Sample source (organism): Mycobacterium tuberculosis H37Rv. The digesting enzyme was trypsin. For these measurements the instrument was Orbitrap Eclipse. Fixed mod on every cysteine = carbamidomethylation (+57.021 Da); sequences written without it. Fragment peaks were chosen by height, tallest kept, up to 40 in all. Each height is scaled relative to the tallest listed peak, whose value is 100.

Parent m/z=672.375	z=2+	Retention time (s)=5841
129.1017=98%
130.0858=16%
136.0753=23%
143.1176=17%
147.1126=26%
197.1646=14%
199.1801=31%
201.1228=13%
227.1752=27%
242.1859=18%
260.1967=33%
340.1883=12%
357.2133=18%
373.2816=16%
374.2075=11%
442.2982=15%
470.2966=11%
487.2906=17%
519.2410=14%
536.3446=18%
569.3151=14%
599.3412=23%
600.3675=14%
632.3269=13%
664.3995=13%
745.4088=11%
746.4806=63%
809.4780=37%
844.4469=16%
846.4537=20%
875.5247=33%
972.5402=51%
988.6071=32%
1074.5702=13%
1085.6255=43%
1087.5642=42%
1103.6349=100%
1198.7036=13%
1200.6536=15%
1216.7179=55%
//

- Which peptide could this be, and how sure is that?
  * GIVDLTILGDEAK - 99%

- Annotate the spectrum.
  - y1-H2O, 129.1017
- y1-NH3, 130.0858
- a2, 143.1176
- y1, 147.1126
- y2-NH3, 201.1228
- a3, 242.1859
- y5, 519.2410
- b6, 599.3412
- y6, 632.3269
- y7, 745.4088
- y8, 846.4537
- y10, 1074.5702
Probably co-isolated: KLDIEPIYLLK/2 at m/z 672.91, with y2 260.1967, b3 357.2133, y3 373.2816, b4 470.2966, y4 536.3446, y6 746.4806, b7 809.4780, y7 875.5247, b8 972.5402, y8 988.6071, b9 1085.6255, y9 1103.6349, b10 1198.7036, y10 1216.7179